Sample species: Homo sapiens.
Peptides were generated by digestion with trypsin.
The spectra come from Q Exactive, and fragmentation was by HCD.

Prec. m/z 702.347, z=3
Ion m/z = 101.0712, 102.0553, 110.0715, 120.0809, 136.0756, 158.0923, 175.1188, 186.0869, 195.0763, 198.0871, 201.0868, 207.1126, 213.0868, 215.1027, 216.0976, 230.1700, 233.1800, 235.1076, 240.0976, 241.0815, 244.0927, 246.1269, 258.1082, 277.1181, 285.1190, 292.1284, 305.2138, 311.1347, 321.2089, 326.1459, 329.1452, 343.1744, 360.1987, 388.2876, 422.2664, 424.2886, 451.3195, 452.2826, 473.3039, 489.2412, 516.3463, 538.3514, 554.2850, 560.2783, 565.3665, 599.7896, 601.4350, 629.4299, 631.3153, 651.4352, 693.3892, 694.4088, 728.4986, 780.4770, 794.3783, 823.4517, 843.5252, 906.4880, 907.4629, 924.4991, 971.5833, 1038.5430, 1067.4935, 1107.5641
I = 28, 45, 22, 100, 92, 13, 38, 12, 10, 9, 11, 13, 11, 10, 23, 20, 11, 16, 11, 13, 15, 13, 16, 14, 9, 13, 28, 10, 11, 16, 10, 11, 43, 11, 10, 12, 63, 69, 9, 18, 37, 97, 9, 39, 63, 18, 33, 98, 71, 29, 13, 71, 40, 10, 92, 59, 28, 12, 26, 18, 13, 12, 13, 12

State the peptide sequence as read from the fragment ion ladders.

Precursor neutral mass is 2104.019 Da (m/z 702.347, charge state 3+).

With water plus a proton (19.018) as the starting point, the y ladder from the C-terminus reads:
y1 175.1188: +156.1010 = R
y3 360.1987: +185.0799 = a gap, perhaps A + N, or G + Q
y4 489.2412: +129.0425 = E
y5 560.2783: +71.0371 = A
y6 631.3153: +71.0370 = A
y7 794.3783: +163.0630 = Y
y8 907.4629: +113.0846 = L/I
y9 1067.4935: +160.0306 = C(+57.02)
Last y ion to MH+: 1037.53 = a gap, not read here

b series, N-terminal end first, starting from the mass of a proton (1.007):
b1 452.2826: +451.2753 = F with the terminal +304.21
b2 565.3665: +113.0839 = L/I
b3 694.4088: +129.0423 = E
b4 823.4517: +129.0429 = E
b5 924.4991: +101.0474 = T
b6 1038.5430: +114.0439 = N

So far the sequence reads (tmtpro)-FLEETNC(cam)LYAAE<185.0799>R, with masses in place of the unread parts. Any L could be I.

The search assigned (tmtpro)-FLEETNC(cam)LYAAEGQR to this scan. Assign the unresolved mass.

The gap of 185.0799 is GQ, calculated 185.080.
The peptide's calculated mass is 2104.022 Da.

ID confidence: 99%
Fragment assignments: 101.0712: imm. Q; 102.0553: imm. E; 120.0809: imm. F; 136.0756: imm. Y; 158.0923: y1-NH3; 175.1188: y1; 186.0869: internal-GQ; 198.0871: internal-TN-H2O; 201.0868: internal-AE; 207.1126: internal-YA-CO; 216.0976: internal-TN; 235.1076: internal-YA; 240.0976: internal-AEG-H2O; 258.1082: internal-AEG; 305.2138: cleaved tag; 329.1452: internal-AAEG; 343.1744: y3-NH3; 360.1987: y3; 424.2886: a1; 452.2826: b1; 489.2412: y4; 560.2783: y5; 565.3665: b2; 631.3153: y6; 694.4088: b3; 794.3783: y7; 823.4517: b4; 906.4880: b5-H2O; 907.4629: y8; 924.4991: b5; 1038.5430: b6; 1067.4935: y9